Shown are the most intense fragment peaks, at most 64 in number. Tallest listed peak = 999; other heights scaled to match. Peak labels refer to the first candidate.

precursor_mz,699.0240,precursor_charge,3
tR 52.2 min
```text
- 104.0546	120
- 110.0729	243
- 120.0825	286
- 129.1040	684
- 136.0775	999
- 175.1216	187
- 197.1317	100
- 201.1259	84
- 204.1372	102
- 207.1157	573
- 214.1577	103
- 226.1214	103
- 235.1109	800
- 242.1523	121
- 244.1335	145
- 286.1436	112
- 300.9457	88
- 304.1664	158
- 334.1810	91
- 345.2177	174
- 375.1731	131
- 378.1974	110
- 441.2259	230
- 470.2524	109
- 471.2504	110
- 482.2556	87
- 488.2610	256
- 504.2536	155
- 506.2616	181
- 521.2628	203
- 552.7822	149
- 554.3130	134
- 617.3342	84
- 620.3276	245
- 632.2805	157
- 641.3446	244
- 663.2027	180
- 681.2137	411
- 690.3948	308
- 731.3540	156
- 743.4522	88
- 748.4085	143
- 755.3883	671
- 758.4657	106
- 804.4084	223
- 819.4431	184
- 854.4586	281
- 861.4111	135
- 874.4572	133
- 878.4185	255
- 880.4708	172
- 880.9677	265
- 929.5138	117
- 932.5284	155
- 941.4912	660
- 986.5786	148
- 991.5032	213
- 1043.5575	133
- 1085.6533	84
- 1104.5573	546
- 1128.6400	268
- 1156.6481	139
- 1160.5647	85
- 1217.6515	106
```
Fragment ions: {"104.05": "imm(M)", "110.07": "imm(H)", "120.08": "imm(F)", "136.08": "imm(Y)", "175.12": "y1", "201.13": "internal SL", "244.13": "internal DK", "304.17": "y2", "375.17": "b3", "378.20": "y6^2", "441.23": "y3", "470.25": "b4-H2O", "471.25": "y8^2", "488.26": "b4", "552.78": "y9^2", "554.31": "y4", "641.34": "y5", "731.35": "b7", "755.39": "y6", "804.41": "y14^2", "854.46": "y7", "878.42": "b8", "941.49": "y8", "991.50": "b9", "1104.56": "y9", "1217.65": "y10"}
Best hit: MDKIGADFLYSVNSLHER
Match confidence: 0.99
PTMs: none
Theoretical neutral mass: 2094.0204 Da
Mass error: +14.2 ppm
Explained intensity: 48%
Observed mass: 2094.050 Da
Order not shown by the fragments: M1-K3, G5-D7
Probably co-isolated: QLLNGEEALALAR, 2+, precursor 699.40. Ions: b2 242.15, y7 743.45, y9 929.51, y10 1043.56, y11 1156.65

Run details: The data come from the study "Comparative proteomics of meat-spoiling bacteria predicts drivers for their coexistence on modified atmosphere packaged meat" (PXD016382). Recorded for this sample: material: bacterial cells; medium: meat simulation medium; time: exponential growth phase. The proteins had been digested by trypsin. The mass spectrometer used was Q Exactive HF-X, with HCD as the fragmentation method.